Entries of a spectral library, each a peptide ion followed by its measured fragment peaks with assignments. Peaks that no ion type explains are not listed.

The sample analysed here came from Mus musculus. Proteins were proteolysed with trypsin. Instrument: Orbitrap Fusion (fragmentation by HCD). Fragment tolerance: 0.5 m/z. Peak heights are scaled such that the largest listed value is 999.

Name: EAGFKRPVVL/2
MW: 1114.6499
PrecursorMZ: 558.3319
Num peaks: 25
173.0 171 a2
183.1 212 b2-H2O
201.1 156 b2
231.2 86 y2
258.1 97 b3
377.3 81 a4
458.5 265 y8^2
493.0 223 b9^2
494.1 269 y9^2
549.6 999 precursor-H2O^2
583.4 113 y5
671.4 102 b6-H2O
672.4 130 b6-NH3
673.5 66 b6-NH3+i
689.4 67 b6
711.5 194 y6
712.6 83 y6+i
858.5 86 y7
867.5 49 b8-H2O
868.5 68 b8-NH3
869.5 38 b8-NH3+i
885.5 43 b8
915.5 498 y8
916.5 224 y8+i
984.6 57 b9
Chance of being right: 0.99